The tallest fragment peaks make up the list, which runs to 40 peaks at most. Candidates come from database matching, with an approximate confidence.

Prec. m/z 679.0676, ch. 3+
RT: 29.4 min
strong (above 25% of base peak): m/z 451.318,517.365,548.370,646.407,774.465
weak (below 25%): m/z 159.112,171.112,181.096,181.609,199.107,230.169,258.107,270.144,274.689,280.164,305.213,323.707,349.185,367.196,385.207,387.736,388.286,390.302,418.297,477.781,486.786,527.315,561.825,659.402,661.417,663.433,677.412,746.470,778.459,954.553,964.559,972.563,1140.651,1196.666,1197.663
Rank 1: [TMTpro]-IVEQPTVSVTEPK[TMTpro]
Match confidence: confident, 99%
Other candidates: none
Modifications: a TMTpro tag on the N-terminus and a TMTpro tag on K13
Formula: C79[13C]14H157N17[15N]4O28
Precursor error: -2.4 ppm
Explained intensity: 78%
Bonds covered: 10 of 12
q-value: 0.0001
Protein match: DNA polymerase delta subunit 3 (POLD3, Q15054)
Taxon: Homo sapiens
Peaks accounted for: 451.318 -> y1; 548.370 -> y2; 274.689 -> y2^2; 677.412 -> y3; 778.459 -> y4; 964.559 -> y6; 418.297 -> b1; 517.365 -> b2; 646.407 -> b3; 774.465 -> b4; 972.563 -> b6; 659.402 -> y3-18; 954.553 -> b6-18; 1140.651 -> b8-18; 390.302 -> a1; 746.470 -> a4; 171.112 -> internal-PT-28; 181.096 -> internal-PT-18; 199.107 -> internal-PT; 258.107 -> internal-EQ; 385.207 -> internal-PTVS; 305.213 -> cleaved tag

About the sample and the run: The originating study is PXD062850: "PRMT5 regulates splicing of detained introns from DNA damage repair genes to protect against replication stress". Sampled organism(s): Homo sapiens. Sample conditions: material: Merkel cell carcinoma cells. The protease here was trypsin. The fragmentation method was HCD, and the measurements were made on Orbitrap Eclipse.